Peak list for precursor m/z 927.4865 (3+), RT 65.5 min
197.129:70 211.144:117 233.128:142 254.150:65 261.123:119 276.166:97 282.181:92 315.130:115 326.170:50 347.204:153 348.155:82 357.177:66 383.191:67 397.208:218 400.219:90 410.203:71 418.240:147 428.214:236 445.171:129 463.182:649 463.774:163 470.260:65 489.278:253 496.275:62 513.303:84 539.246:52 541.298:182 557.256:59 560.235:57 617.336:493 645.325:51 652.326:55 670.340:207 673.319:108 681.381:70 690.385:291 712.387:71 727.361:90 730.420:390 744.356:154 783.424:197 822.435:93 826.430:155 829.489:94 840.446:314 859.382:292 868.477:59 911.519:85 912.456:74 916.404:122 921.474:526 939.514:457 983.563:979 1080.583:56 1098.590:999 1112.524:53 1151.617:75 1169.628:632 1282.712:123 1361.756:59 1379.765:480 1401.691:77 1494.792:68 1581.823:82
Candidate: AGADLIELGVPYSDPLADGPVIQAAATR
Reliability: 99%
Close rivals: none found
Modified residues: none
Monoisotopic mass: 2779.4392 Da
Precursor error: -0.6 ppm
Matched intensity: 87%
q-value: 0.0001
From protein: Tryptophan synthase alpha chain (trpA, P77960)
Residues: 43-70
Organism: Synechocystis sp.
Observed mass: 2779.438 Da
Residues the ladder does not order: A1-D4, P11-Y12, T27-R28
Assignments:
197.129  internal-VP
211.144  internal-PL
233.128  internal-PY-CO
254.150  internal-GVP
261.123  internal-PY
276.166  y2
282.181  internal-PLA
315.130  b4
326.170  internal-DPL
347.204  y3
348.155  internal-PYS
357.177  internal-GADL
397.208  internal-DPLA
400.219  a5
410.203  b5-H2O
418.240  y4
428.214  b5
463.182  internal-PYSD
463.774  y9^2+
489.278  y5
513.303  a6
541.298  b6
560.235  internal-PYSDP
617.336  y6
652.326  b7-H2O
670.340  b7
673.319  internal-PYSDPL
681.381  y14-H2O^2+
690.385  y14^2+
730.420  y7
783.424  b8
822.435  b9-H2O
829.489  y8
840.446  b9
911.519  a10
921.474  y18^2+
939.514  b10
983.563  y10
1080.583  y11-H2O
1098.590  y11
1151.617  y12-H2O
1169.628  y12
1282.712  y13
1361.756  y14-H2O
1379.765  y14
1401.691  b14
1494.792  y15
1581.823  y16

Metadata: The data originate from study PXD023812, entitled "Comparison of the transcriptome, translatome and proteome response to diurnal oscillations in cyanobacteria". Derived from Synechocystis sp. PCC 6803 substr. GT-I. Bead-beating lysis in 8 M urea/TEAB, DTT/CAA reduction-alkylation, Lys-C then trypsin digestion, C18 Sep-Pak cleanup; nanoLC on 50 cm C18 column, 90 min gradient, Q Exactive HF data-dependent Top 8 acquisition. Recorded for this sample: strain: PCC 6803 substrain GT-I; material: cells; medium: BG-11; setting: turbidostat photobioreactor, artificial day-night light regime, 7% CO2. The protease used was trypsin. Spectra from Q Exactive HF, fragmentation method HCD.